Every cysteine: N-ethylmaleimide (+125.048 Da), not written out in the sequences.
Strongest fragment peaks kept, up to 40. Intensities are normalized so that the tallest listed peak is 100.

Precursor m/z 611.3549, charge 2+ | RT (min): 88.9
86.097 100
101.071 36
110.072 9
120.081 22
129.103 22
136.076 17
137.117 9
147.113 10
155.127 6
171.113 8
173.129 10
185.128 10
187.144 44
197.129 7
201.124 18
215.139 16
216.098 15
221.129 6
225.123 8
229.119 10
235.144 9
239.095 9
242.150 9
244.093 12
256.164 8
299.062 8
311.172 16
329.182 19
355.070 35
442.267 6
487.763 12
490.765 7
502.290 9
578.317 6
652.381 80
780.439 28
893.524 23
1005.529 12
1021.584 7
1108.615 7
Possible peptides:
#1 ISQLQPWIAR[Label:13C(6)15N(4)] [99%]
Modifications: a heavy SILAC label on R10
Chemical formula: C50[13C]6H90N12[15N]4O14
Theoretical neutral mass: 1220.6905 Da
Error: +3.9 ppm
Intensity explained: 56%
Bond coverage: 7 of 9
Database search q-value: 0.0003
Protein match: Tyrosyl-DNA phosphodiesterase 1 (Tdp1, Q9VQM4)
Position in protein: 319-328
Precursor neutral mass: 1220.695 Da
Fragment assignments: y1 185.128; y2 256.164; y5 652.381; y6 780.439; y7 893.524; y8 1021.584; y9 1108.615; b2 201.124; b3 329.182; b4 442.267; b3-H2O 311.172; a2 173.129; internal SQ 216.098; internal QL 242.150; L/I immonium 86.097; Q immonium 101.071

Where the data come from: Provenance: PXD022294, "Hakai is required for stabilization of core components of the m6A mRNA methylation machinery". This sample is of Drosophila melanogaster origin. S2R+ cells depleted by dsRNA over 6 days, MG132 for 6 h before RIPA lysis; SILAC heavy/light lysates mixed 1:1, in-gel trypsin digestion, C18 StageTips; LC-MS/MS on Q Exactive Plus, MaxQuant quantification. Recorded for this sample: strain: S2R+; material: cells; silac mix: Hakai knockdown (heavy) vs lacZ control knockdown (light), forward. The protease here was trypsin. Recorded with HCD fragmentation (instrument: Q Exactive Plus).